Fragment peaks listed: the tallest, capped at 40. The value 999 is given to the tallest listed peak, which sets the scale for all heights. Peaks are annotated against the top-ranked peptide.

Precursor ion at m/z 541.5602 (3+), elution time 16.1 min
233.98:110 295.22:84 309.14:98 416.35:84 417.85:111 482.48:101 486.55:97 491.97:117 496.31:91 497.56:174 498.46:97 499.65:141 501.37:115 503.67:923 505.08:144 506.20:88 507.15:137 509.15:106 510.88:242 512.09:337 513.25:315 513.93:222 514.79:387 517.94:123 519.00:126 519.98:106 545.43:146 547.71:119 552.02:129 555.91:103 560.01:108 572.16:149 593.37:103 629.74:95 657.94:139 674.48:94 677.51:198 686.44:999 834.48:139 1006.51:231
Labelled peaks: {"b4 or b8(2+)": 309.14, "y3": 416.35, "y6(2+)": 417.85, "y8(2+) or y14(3+)": 503.67, "y4": 545.43, "y11(2+)": 629.74, "y12(2+)": 657.94, "y5 or b9": 674.48, "y13(2+)": 686.44, "y6": 834.48, "y8": 1006.51}
Peptide: GGHGGGGHGDC(+57.02)EELQR 0.99
Modifications: carbamidomethylation on C11
Error: -3.9 ppm
Explained intensity: 41%
Measured neutral mass: 1621.659 Da

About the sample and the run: Species in the dataset: Mus musculus and Rattus norvegicus. Recorded for this sample: material: brain membrane fraction; treatment: affinity purification with anti-TAFA2; method: Orbitrap Elite, CID top10. Cleavage enzyme: trypsin. Acquired with CID fragmentation. Fragments were measured at unit resolution, so match them within 0.5 m/z.